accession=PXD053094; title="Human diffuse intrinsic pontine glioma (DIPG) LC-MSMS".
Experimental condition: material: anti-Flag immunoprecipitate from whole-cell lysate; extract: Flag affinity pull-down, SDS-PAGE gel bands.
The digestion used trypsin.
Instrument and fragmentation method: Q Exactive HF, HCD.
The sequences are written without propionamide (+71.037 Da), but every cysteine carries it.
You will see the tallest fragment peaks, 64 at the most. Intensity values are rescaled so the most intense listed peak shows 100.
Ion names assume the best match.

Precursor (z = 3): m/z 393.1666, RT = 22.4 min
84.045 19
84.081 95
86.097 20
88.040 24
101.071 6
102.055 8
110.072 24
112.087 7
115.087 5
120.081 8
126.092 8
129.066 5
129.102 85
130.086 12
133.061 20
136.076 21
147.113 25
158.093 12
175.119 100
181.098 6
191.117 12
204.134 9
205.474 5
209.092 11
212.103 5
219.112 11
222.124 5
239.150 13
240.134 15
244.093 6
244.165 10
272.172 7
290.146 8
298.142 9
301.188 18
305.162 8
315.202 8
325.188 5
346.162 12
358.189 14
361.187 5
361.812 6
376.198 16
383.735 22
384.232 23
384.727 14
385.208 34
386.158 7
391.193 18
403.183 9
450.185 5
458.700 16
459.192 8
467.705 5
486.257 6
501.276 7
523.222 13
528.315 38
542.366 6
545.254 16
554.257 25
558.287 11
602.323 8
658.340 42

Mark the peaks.
y1	175.119
y2	290.146
y3	391.193
y4	554.257
y5(2+)	346.162
y6(2+)	403.183
y7(2+)	467.705
b2	244.093
y1-NH3	158.093
y7-H2O(2+)	458.700
y7-NH3(2+)	459.192
y8-NH3(2+)	523.222
a1	88.040
E-H2O immonium	84.045
Q immonium	101.071
E immonium	102.055
H immonium	110.072
R-NH3 immonium	112.087
Y immonium	136.076

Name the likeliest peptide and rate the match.
DQENHYTDR - high, 99%

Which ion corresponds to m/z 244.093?
m/z 244.093 = b2; the first 2 residues (DQ), charge 1+.

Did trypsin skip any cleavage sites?
Missed sites: 0.

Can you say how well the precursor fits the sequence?
Calculated m/z 393.1671 implies an error of -1.4 ppm.